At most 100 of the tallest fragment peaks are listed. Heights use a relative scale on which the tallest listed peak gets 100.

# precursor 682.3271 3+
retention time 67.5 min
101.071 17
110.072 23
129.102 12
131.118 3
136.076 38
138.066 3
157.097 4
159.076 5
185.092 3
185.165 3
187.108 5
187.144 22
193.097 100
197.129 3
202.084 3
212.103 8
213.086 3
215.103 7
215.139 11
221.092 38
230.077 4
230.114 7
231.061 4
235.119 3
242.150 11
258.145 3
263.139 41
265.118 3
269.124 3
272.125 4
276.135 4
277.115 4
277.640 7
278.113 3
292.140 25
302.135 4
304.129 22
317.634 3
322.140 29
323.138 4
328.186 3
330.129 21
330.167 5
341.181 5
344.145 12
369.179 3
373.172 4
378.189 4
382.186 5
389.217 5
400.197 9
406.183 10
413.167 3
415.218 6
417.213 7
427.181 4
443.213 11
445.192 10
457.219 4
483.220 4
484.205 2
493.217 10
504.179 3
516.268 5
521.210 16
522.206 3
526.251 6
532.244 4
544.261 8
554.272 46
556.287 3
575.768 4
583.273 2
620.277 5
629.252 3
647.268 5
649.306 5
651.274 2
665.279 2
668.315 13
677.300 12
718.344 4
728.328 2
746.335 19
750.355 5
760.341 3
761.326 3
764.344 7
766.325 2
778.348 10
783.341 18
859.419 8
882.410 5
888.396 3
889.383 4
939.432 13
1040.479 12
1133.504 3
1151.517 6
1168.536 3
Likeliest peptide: GYTLDDVIQTGVDNPGHPF - confident
Elemental formula: C91H133N23O31
Theoretical neutral mass: 2043.9538 Da
Precursor mass error: +2.8 ppm
Share of listed intensity explained: 79%
Backbone bonds with an ion: 14 of 18
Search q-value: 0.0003
Protein: creatine kinase (C7ASM1)
Residues: 50-68
Precursor neutral mass: 2043.959 Da
Peak assignments: Imm-Q 101.071, Imm-H 110.072, int(GV-CO) 129.102, Imm-Y 136.076, int(GV) 157.097, int(TG) 159.076, int(DV-CO) 187.108, int(TL-CO) 187.144, a2 193.097, int(TL-H2O) 197.129, int(DN-CO) 202.084, int(NP) 212.103, int(DV) 215.103, int(TL) 215.139, b2 221.092, int(DN) 230.077, int(QT) 230.114, int(DD) 231.061, int(HP) 235.119, int(IQ) 242.150, int(TGV) 258.145, y2 263.139, int(YT) 265.118, int(NPG) 269.124, int(GVD) 272.125, y5++ 277.640, int(PGH) 292.140, b3-H2O 304.129, b3 322.140, int(DVI) 328.186, int(DDV) 330.129, int(TLD) 330.167, int(LDD) 344.145, int(TGVD) 373.172, y3-H2O 382.186, y3 400.197, int(NPGH) 406.183, b4-H2O 417.213, int(LDDV) 443.213, int(TLDD) 445.192, y4 457.219, b5-H2O 532.244, y5 554.272, y11-H2O++ 575.768, b6-H2O 647.268, b6 665.279, y6 668.315, b7-H2O 746.335, b7 764.344, y7 783.341, b8-H2O 859.419, y8 882.410, y9 939.432, y10 1040.479, y11-NH3 1151.517, y11 1168.536

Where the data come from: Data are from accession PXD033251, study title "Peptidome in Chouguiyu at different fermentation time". Sample from Siniperca chuatsi. Sample conditions: material: fermented fish (Chouguiyu); treatment: spontaneous fermentation; time: 8 days fermentation; extract: peptide extract (0.01 M HCl, ethanol deproteinised). No protease was added before measurement. The instrument was Q Exactive HF, and the fragmentation method was HCD.